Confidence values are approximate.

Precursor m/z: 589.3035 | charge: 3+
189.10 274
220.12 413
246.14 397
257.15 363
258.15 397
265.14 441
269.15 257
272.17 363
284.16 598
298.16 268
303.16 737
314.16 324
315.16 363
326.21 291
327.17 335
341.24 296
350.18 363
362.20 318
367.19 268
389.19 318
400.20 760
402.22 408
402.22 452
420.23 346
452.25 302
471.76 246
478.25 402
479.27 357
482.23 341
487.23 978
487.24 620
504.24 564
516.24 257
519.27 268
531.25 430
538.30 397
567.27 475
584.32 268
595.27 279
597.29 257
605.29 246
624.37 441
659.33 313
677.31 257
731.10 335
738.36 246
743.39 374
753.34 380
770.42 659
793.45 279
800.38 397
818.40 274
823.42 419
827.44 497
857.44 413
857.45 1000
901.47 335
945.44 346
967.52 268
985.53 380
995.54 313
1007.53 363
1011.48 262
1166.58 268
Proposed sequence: DTKSYWKSLGISPFH
Confidence: very strong, 99%
PTMs: none | Monoisotopic mass: 1764.8835 Da | Matched intensity: 22% | Measured neutral mass: 1764.889 Da | Termini: one end was not made by the enzyme | Residues whose order the peaks leave open: D1-Y5, W6-K7, L9-G10, P13-H15
Identified fragments: 857.45 [y8+], 487.23 [y4+], 400.20 [y3+], 770.42 [y7+], 567.27 [a5+], 402.22 [int. WKS], 327.17 [b3-H2O+], 659.33 [y11-NH3++], 595.27 [b5+], 1166.58 [b10+]

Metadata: Proteins were cut into peptides with Asp-N. MS instrument: timsTOF fleX MALDI-2.